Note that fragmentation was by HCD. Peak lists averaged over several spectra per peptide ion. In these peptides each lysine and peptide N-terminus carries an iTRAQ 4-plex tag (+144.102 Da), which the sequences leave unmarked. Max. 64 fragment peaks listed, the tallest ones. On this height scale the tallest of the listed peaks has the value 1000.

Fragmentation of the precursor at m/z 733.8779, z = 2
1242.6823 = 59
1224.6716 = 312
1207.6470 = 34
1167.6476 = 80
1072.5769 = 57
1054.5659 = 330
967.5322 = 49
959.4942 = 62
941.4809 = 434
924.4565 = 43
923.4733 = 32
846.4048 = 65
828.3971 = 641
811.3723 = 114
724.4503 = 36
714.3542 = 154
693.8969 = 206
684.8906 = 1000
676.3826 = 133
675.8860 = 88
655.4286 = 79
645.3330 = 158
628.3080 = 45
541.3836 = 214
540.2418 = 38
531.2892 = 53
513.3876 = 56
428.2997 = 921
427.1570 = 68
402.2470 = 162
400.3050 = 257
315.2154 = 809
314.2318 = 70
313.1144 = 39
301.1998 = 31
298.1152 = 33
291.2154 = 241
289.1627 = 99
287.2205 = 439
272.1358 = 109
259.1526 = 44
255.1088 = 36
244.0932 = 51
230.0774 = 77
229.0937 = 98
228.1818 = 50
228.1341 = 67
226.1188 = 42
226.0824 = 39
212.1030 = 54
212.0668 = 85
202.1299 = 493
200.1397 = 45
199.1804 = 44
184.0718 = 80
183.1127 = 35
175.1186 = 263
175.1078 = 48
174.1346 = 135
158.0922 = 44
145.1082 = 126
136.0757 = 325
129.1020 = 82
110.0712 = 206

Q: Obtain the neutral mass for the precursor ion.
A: 1465.741 Da [(m/z − 1.00728) × 2].

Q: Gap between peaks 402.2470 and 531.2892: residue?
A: Delta = 129.0422; match: glutamate (E) (residue mass 129.0426).

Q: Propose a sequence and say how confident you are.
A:
#1 GILINS[+79.9663]NEINR	very strong

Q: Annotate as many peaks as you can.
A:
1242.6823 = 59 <?>
1224.6716 = 312 <?>
1207.6470 = 34 <?>
1167.6476 = 80 <y10-H3PO4>
1072.5769 = 57 <?>
1054.5659 = 330 <y9-H3PO4>
967.5322 = 49 <b8-H3PO4>
959.4942 = 62 <?>
941.4809 = 434 <y8-H3PO4>
924.4565 = 43 <?>
923.4733 = 32 <?>
846.4048 = 65 <?>
828.3971 = 641 <y7-H3PO4>
811.3723 = 114 <?>
724.4503 = 36 <b6-H3PO4>
714.3542 = 154 <y6-H3PO4>
693.8969 = 206 <?>
684.8906 = 1000 <p-H3PO4(2+)>
676.3826 = 133 <?>
675.8860 = 88 <?>
655.4286 = 79 <b5>
645.3330 = 158 <y5>
628.3080 = 45 <y5-NH3>
541.3836 = 214 <b4>
540.2418 = 38 <?>
531.2892 = 53 <y4>
513.3876 = 56 <a4>
428.2997 = 921 <b3>
427.1570 = 68 <?>
402.2470 = 162 <y3>
400.3050 = 257 <a3>
315.2154 = 809 <b2>
314.2318 = 70 <?>
313.1144 = 39 <?>
301.1998 = 31 <?>
298.1152 = 33 <?>
291.2154 = 241 <?>
289.1627 = 99 <y2>
287.2205 = 439 <a2>
272.1358 = 109 <y2-NH3>
259.1526 = 44 <?>
255.1088 = 36 <?>
244.0932 = 51 <int. NE>
230.0774 = 77 <?>
229.0937 = 98 <?>
228.1818 = 50 <?>
228.1341 = 67 <int. IN>
226.1188 = 42 <?>
226.0824 = 39 <int. NE-H2O>
212.1030 = 54 <?>
212.0668 = 85 <?>
202.1299 = 493 <b1>
200.1397 = 45 <int. IN-CO>
199.1804 = 44 <?>
184.0718 = 80 <?>
183.1127 = 35 <?>
175.1186 = 263 <y1>
175.1078 = 48 <?>
174.1346 = 135 <a1>
158.0922 = 44 <y1-NH3>
145.1082 = 126 <whole tag>
136.0757 = 325 <?>
129.1020 = 82 <?>
110.0712 = 206 <?>

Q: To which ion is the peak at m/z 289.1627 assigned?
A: m/z 289.1627 is assigned as y2, that is, the last 2 residues (NR), charge 1+.

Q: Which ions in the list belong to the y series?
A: y1, y2, y3, y4 and y5.

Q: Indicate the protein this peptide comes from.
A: Guanylate cyclase alpha (GCalpha, Q8IHY1), residues 669 to 679.

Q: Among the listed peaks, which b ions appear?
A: b1, b2, b3, b4 and b5.